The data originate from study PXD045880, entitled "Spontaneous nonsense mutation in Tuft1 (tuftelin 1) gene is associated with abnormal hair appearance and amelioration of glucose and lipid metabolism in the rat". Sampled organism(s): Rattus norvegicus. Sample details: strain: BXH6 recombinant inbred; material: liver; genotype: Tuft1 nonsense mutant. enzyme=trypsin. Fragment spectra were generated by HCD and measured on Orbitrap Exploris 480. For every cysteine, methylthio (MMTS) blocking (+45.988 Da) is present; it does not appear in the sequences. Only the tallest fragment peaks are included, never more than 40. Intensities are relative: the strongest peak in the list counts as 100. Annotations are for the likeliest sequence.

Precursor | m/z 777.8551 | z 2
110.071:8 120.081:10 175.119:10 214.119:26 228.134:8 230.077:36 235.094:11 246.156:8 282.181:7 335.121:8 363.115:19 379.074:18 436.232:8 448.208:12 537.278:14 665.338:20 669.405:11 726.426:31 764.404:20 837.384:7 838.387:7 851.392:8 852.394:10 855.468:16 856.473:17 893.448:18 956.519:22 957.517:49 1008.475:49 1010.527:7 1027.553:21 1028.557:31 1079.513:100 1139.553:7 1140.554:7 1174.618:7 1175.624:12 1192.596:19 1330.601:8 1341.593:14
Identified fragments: 175.119 y1, 436.232 y4, 537.278 y5, 665.338 y6, 764.404 y7, 893.448 y8, 1008.475 y9, 1079.513 y10, 1192.596 y11, 1341.593 y12, 214.119 b3, 363.115 b4, 335.121 a4, 228.134 internal-VQ, 120.081 immonium F
Leading candidate: GGVCIADEVQTGFGR
Probability: 99%
Not ruled out: nothing close
Mods: only the fixed ones | Elemental formula: C64H103N19O22S2 | Precursor error: -0.6 ppm | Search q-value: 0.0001 | From protein: Alanine--glyoxylate aminotransferase 2, mitochondrial (Agxt2, Q64565) | Protein positions: 312-326 | Precursor neutral mass: 1553.696 Da | Residues whose order the peaks leave open: G1-V3, G12-G14